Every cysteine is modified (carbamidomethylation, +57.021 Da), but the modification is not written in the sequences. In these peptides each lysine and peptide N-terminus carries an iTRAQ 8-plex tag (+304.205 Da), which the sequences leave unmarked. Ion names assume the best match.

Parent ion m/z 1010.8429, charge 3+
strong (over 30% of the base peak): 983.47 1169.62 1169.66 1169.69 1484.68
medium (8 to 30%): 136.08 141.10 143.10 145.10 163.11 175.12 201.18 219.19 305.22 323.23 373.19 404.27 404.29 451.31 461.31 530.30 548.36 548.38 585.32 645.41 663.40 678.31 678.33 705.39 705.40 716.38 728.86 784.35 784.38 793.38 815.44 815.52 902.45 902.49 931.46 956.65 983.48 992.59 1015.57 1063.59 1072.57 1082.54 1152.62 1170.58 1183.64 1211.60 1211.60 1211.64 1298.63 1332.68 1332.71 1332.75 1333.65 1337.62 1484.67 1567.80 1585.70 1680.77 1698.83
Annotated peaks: 175.12 (y1); 530.30 (y4); 716.38 (y6); 815.44 (y7); 902.45 (y8); 1015.57 (y9); 1072.57 (y10); 1169.62 (y11); 585.32 (y11++); 1332.68 (y12); 461.31 (b1); 705.39 (b3); 983.47 (b5); 1082.54 (b6); 1211.60 (b7); 1298.63 (b8); 678.31 (b9++); 1484.68 (b10); 1585.70 (b11); 1698.83 (b12); 1152.62 (y11-NH3); 1337.62 (b9-H2O); 784.35 (b11-H2O++); 1680.77 (b12-H2O); 136.08 (imm(Y))
Interpretation: REDYDVESGETLYPGLSVGENQLR - 99%
Modifications: only the fixed ones
Formula: C123[13C]7H204N35[15N]O47
Intensity explained: 46%
Bonds covered: 18 of 23
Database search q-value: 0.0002

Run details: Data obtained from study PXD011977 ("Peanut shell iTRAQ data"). In terms of species, the sample is from Arachis hypogaea. Experimental condition: run type: fraction series; material: shell; extract: high-pH reversed-phase peptide fraction; itraq channels: mixed treatment conditions. Peptides were produced with trypsin as the protease. What were the spectra measured on? TripleTOF 5600.